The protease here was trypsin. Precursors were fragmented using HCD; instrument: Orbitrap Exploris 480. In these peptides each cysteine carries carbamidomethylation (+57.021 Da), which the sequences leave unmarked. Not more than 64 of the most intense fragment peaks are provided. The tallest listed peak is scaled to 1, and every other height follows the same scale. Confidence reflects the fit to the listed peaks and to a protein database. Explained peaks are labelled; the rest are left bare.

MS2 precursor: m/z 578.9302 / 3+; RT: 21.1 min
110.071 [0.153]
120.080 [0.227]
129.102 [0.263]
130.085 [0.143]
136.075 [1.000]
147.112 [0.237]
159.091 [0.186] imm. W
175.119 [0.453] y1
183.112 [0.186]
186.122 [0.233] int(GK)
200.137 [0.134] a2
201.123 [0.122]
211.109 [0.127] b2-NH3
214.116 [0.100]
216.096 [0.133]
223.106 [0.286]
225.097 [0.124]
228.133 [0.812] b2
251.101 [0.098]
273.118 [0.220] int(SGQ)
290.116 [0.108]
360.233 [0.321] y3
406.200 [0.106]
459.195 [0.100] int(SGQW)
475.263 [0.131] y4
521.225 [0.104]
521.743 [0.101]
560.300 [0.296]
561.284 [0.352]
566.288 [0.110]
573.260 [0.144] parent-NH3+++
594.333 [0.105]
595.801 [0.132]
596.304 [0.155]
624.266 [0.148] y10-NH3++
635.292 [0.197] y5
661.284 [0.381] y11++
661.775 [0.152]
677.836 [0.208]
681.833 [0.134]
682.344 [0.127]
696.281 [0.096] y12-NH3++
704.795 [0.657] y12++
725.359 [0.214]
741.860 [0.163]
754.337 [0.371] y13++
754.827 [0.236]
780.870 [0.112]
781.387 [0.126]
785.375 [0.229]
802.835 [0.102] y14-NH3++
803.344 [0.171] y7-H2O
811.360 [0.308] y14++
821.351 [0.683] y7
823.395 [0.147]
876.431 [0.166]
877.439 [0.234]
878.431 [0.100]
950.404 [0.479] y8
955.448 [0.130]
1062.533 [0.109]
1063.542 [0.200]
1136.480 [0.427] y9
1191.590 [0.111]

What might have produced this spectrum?
INVSGQWEGECN[+0.9840]GKR (confidence 0.99)

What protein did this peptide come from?
Adapter molecule crk (CRK, P46108), residues 269 to 283.

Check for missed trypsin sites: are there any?
1, located after K14.